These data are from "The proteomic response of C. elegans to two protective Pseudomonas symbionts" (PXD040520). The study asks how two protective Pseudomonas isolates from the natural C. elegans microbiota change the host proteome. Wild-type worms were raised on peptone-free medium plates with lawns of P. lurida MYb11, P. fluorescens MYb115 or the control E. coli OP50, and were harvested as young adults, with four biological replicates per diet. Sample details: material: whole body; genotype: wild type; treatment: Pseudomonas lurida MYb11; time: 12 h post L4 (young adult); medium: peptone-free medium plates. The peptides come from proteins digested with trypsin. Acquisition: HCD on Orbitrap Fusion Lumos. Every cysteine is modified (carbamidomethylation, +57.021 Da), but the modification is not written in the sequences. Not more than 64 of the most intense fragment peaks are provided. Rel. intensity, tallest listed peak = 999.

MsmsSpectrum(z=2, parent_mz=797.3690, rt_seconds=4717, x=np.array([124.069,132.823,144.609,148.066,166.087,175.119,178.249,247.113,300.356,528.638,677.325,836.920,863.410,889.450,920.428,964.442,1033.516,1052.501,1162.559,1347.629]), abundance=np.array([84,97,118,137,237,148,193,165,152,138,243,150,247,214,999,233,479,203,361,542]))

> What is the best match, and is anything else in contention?
VM[Oxidation]GQELGWSSAEQR - 99%

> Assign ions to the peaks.
y1 (175.119) | b2 (247.113) | y6 (677.325) | y7 (863.410) | y8 (920.428) | y9 (1033.516) | y10 (1162.559) | y12 (1347.629)

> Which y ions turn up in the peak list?
y1, y6, y7, y8, y9, y10 and y12.

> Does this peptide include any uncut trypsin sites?
No missed cleavages.